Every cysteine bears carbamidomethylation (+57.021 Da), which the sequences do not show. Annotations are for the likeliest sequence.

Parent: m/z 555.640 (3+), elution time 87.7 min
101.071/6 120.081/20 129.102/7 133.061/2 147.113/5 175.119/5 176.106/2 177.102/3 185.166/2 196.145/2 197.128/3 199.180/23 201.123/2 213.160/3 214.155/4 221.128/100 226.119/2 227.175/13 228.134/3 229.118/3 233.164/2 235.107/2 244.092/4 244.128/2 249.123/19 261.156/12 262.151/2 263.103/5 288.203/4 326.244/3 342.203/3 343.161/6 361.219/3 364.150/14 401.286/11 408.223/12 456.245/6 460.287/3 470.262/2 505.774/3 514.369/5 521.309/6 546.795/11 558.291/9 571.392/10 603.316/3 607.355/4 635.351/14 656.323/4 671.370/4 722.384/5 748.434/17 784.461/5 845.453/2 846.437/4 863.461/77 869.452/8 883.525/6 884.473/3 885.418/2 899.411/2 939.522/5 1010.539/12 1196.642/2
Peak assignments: 199.180 a2; 227.175 b2; 401.286 y3; 571.392 y5; 101.071 imm. Q; 175.119 y1; 514.369 y4; 288.203 y2; 656.323 b6; 342.203 b3; 470.262 b4
Match: LLDQGEAGD[-18.0106]NVGLLLR (prob. 0.30)

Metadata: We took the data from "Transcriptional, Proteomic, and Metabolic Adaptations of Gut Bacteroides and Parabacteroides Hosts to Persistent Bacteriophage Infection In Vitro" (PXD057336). enzyme=trypsin. Instrument: Orbitrap Exploris 480, HCD.